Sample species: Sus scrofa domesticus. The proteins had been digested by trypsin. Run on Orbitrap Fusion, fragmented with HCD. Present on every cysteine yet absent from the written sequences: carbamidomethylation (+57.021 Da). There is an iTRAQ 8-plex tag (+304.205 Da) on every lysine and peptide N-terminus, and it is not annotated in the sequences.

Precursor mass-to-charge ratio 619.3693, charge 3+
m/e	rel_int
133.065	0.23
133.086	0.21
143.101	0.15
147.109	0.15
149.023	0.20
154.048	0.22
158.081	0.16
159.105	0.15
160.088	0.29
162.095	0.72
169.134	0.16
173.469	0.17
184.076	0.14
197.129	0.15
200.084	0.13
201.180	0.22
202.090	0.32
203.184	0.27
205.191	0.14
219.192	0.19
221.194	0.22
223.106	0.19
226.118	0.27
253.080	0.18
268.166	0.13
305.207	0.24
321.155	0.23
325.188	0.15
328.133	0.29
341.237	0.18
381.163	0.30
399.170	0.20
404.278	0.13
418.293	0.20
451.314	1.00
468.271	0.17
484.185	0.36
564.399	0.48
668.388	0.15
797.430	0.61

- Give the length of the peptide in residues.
  It contains 11 residues.

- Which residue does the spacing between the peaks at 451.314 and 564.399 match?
  Observed difference: 113.085. Matching residue: leucine or isoleucine (L/I). Residue mass: 113.084.

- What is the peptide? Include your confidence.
  1) YSLEPVAVELK	confident

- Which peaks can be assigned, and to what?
  y1 = 451.31, y2 = 564.40, b1 = 468.27, b3 = 668.39, b4 = 797.43, internal PVA = 268.17

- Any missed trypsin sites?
  No.